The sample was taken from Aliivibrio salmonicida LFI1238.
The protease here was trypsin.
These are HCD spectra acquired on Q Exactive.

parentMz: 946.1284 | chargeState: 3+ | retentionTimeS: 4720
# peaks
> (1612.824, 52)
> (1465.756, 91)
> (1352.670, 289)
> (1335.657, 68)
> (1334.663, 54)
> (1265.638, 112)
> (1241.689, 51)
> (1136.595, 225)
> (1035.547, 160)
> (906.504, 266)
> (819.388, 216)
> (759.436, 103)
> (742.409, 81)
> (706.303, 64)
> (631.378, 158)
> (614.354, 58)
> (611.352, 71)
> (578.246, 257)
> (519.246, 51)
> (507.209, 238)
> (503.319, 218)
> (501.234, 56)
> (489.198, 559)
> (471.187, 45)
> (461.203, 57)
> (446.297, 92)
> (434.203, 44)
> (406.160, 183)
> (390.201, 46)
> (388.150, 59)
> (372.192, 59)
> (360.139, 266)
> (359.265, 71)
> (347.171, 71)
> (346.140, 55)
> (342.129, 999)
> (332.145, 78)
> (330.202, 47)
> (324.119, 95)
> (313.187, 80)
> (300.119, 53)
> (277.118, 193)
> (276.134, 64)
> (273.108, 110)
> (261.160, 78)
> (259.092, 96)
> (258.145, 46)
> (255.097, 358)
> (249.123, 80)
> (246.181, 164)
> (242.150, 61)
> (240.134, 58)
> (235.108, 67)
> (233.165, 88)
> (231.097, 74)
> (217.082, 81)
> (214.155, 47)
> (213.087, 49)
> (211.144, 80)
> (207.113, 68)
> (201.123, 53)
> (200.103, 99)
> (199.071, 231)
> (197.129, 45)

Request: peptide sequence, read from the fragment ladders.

The precursor at m/z 946.1284, charge 3+, has a neutral mass of 2835.363 Da.

y ladder, read from the C-terminal end, beginning with water plus a proton (19.018):
y2 246.181: +227.163 = maybe K + V; order not shown
y3 359.265: +113.084 = L/I
y4 446.297: +87.032 = S
y5 503.319: +57.022 = G
y6 631.378: +128.059 = Q
y7 759.436: +128.058 = Q
y8 906.504: +147.068 = F
y9 1035.547: +129.043 = E
y10 1136.595: +101.048 = T
y11 1265.638: +129.043 = E
y12 1352.670: +87.032 = S
y13 1465.756: +113.086 = L/I
y14 1612.824: +147.068 = F
Remainder from the last y ion to MH+: 1223.55 = residues left unassigned

From the N-terminus, the b series, with one proton (1.007) as its origin:
b? 273.108: +272.101 = residues left unassigned
b? 360.139: +87.031 = S
b? 507.209: +147.070 = F
b? 578.246: +71.037 = A
b? 706.303: +128.057 = Q
b? 819.388: +113.085 = L/I

The complement of y 1612.824 lies 405.17 from b 819.388: residues left unassigned

Reading, N- to C-terminus: <gap 272.101>SFAQL<gap 405.17>FLSETEFQQGSL<gap 227.163> (unresolved stretches are given as masses). I and L are not distinguished.

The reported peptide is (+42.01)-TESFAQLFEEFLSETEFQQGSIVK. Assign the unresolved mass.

Gap 272.101 -> (+42.01)-TE (272.101)
Gap 405.17 -> FEE (405.154)
Gap 227.163 -> VK (227.163)
Calculated mass 2835.349 Da; observed 2835.363 Da.

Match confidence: 0.99
Fragment matches: 199.071 = int ES-H2O, 200.103 = int AQ, 201.123 = int LS, 207.113 = int SF-CO, 213.087 = int ET-H2O, 214.155 = int QL-CO, 217.082 = int ES, 231.097 = int ET, 233.165 = int LF-CO, 235.108 = int SF, 240.134 = int GSI-H2O, 242.150 = int QL, 246.181 = y2, 249.123 = int FE-CO, 255.097 = b2-H2O, 258.145 = int GSI, 259.092 = int EE, 261.160 = int LF, 273.108 = b2, 276.134 = int FQ, 277.118 = int FE, 313.187 = int AQL, 332.145 = a3, 342.129 = b3-H2O, 347.171 = int FAQ, 359.265 = y3, 360.139 = b3, 372.192 = int LFE-H2O, 388.150 = int FEE-H2O, 390.201 = int LFE, 406.160 = int FEE, 434.203 = int SFAQ, 446.297 = y4, 489.198 = b4-H2O, 503.319 = y5, 507.209 = b4, 519.246 = int LFEE, 578.246 = b5, 614.354 = y6-NH3, 631.378 = y6, 706.303 = b6, 742.409 = y7-NH3, 759.436 = y7, 819.388 = b7, 906.504 = y8, 1035.547 = y9, 1136.595 = y10, 1265.638 = y11, 1334.663 = y12-H2O, 1335.657 = y12-H2O+i, 1352.670 = y12, 1465.756 = y13, 1612.824 = y14